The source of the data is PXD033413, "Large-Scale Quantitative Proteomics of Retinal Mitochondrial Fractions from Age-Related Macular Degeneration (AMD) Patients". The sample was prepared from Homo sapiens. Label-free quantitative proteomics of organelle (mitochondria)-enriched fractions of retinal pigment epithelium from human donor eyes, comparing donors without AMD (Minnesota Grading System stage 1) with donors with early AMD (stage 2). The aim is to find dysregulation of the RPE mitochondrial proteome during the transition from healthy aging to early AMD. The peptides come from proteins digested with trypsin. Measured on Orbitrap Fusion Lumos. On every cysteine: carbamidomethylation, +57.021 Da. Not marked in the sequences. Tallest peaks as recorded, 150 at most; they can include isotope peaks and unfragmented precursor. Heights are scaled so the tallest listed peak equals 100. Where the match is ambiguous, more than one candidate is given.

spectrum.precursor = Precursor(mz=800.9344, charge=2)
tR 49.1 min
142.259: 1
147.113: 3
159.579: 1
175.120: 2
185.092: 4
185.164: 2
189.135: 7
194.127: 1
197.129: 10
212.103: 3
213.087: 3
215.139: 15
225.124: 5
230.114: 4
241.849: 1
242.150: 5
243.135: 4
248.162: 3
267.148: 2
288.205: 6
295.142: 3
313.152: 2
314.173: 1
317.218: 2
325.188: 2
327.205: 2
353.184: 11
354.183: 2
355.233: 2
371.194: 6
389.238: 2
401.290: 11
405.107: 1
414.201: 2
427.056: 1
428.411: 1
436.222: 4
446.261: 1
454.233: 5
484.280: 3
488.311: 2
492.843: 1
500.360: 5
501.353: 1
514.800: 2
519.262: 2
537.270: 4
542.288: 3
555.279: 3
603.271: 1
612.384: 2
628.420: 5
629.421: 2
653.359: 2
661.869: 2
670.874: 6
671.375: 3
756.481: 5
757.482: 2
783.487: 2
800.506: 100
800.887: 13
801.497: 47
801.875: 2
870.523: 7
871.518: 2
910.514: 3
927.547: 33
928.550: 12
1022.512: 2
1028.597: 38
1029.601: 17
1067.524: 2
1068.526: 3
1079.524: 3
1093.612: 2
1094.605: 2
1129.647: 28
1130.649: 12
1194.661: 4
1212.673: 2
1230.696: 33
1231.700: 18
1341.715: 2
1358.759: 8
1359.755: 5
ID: EIQTTTGNQQVLVR[Methyl]
Probability: 90%
Calculated mass: 1599.8580 Da | Mass error: -2.4 ppm | Bonds covered: 12 of 13 | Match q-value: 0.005 | Precursor neutral mass: 1599.854 Da
Peak identities: 189.135 (y1), 212.103 (internal QT-H2O), 215.139 (a2), 225.124 (b2-H2O), 230.114 (internal QT), 242.150 (internal IQ), 243.135 (b2), 288.205 (y2), 353.184 (b3-H2O), 371.194 (b3), 401.290 (y3), 454.233 (b4-H2O), 500.360 (y4), 514.800 (y9^2), 555.279 (b5-H2O), 628.420 (y5), 629.421 (y5 M+1), 670.874 (y12-H2O^2), 671.375 (y12-H2O^2 M+1), 756.481 (y6), 757.482 (y6 M+1), 870.523 (y7), 910.514 (y8-NH3), 927.547 (y8), 928.550 (y8 M+1), 1028.597 (y9), 1029.601 (y9 M+1), 1129.647 (y10), 1130.649 (y10 M+1), 1212.673 (y11-H2O), 1230.696 (y11), 1231.700 (y11 M+1), 1341.715 (y12-NH3), 1358.759 (y12), 1359.755 (y12 M+1)